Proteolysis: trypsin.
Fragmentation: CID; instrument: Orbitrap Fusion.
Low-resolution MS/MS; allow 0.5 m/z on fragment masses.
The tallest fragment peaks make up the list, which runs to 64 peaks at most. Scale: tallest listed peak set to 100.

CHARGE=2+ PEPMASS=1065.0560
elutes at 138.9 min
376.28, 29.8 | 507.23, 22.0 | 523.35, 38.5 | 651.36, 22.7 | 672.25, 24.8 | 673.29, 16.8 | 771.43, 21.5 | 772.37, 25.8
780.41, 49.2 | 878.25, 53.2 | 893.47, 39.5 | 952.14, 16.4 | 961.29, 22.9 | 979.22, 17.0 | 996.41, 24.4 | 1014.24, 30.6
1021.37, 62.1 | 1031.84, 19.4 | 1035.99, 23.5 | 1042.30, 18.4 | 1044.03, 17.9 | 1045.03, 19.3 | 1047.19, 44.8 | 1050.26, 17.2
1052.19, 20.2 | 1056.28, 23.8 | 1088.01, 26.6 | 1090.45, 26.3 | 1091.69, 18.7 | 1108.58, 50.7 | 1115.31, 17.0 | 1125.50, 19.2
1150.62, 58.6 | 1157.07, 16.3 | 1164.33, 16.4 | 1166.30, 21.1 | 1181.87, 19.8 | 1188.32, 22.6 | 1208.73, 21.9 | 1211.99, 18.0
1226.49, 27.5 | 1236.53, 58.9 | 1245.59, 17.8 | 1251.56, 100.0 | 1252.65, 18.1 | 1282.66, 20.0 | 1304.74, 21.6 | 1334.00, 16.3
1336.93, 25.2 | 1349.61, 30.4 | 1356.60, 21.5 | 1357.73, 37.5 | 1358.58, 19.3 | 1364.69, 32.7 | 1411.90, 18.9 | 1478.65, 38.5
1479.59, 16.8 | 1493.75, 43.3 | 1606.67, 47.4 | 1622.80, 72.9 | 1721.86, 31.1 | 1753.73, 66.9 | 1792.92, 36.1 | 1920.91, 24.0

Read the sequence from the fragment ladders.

Precursor (2+) at m/z 1065.0560: neutral mass 2128.097 Da.

Series: y; read from: C-terminus; start: water plus a proton (19.018):
y1 376.28: +357.26 = K(+229.16)
y2 523.35: +147.07 = F
y3 651.36: +128.01 = Q
y4 780.41: +129.05 = E
y5 893.47: +113.06 = L/I
y6 1021.37: +127.90 = Q
y7 1150.62: +129.25 = E
y8 1251.56: +100.94 = T
y9 1364.69: +113.13 = L/I
y10 1493.75: +129.06 = E
y11 1622.80: +129.05 = E
y12 1721.86: +99.06 = V
y13 1792.92: +71.06 = A
y14 1920.91: +127.99 = Q
The whole peptide (MH+) lies 208.19 above the last y ion, matching a gap consistent with A + H

b ladder, starting at 1.007 for a proton, read from the N-terminus:
b(n) 507.23: +506.22 = an unread stretch
b(n) 878.25: +371.02 = an unread stretch
b(n) 1108.58: +230.33 = a gap consistent with D + D, or E + T, or M + V
b(n) 1236.53: +127.95 = Q
b(n) 1349.61: +113.08 = L/I
b(n) 1478.65: +129.04 = E
b(n) 1606.67: +128.02 = Q
b(n) 1753.73: +147.06 = F
Subtract the last b ion from the whole peptide (MH+, less water): 357.36 = K(+229.16)

The steps fix [gap 208.19]QAVEELTEQLEQFK(tmt), where a mass stands for residues that they leave open. I and L are not distinguished.

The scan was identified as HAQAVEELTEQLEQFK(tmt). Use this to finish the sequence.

208.19: HA, 208.096 by calculation
The whole peptide comes to 2128.100 Da, against 2128.097 measured.

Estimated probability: 99%
Assigned peaks:
* 1251.56 = y8
* 1622.80 = y11
* 1753.73 = b15
* 1021.37 = y6
* 1236.53 = b11
* 1150.62 = y7
* 878.25 = b8
* 1108.58 = b10
* 780.41 = y4
* 1606.67 = b14
* 1493.75 = y10
* 893.47 = y5
* 523.35 = y2
* 1478.65 = b13
* 1792.92 = y13
* 1364.69 = y9
* 1721.86 = y12
* 1349.61 = b12
* 376.28 = y1
* 1090.45 = b10-H2O
* 996.41 = y15 2+
* 1920.91 = y14
* 1056.28 = p-H2O 2+
* 961.29 = y14 2+ or b9-H2O
* 651.36 = y3
* 507.23 = b5
* 1252.65 = y8 M+1
* 1479.59 = b13 M+1
* 952.14 = y14-H2O 2+